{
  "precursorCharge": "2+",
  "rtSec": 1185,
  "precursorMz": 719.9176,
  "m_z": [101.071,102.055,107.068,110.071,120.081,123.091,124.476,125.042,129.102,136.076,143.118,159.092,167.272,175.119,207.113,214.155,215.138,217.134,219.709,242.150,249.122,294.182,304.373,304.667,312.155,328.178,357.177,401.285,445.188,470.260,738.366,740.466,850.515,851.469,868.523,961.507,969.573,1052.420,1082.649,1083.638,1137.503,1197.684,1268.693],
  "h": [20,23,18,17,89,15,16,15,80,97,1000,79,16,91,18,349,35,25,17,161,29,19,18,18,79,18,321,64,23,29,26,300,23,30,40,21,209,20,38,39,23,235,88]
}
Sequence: (cam)-IADLTQPLEIIR
P(correct): 70%
Precursor neutral mass: 1437.821 Da
Fragment assignments: 101.071 [Q immonium], 102.055 [E immonium], 143.118 [a1], 175.119 [y1], 214.155 [a2], 215.138 [int LT], 242.150 [b2], 357.177 [b3], 401.285 [y3], 470.260 [b4], 740.466 [y6], 850.515 [y7-H2O], 868.523 [y7], 969.573 [y8], 1082.649 [y9], 1083.638 [y9 13C], 1197.684 [y10]

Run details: The sample: organism: Helicobacter pylori. Enzymatic digestion was performed using trypsin.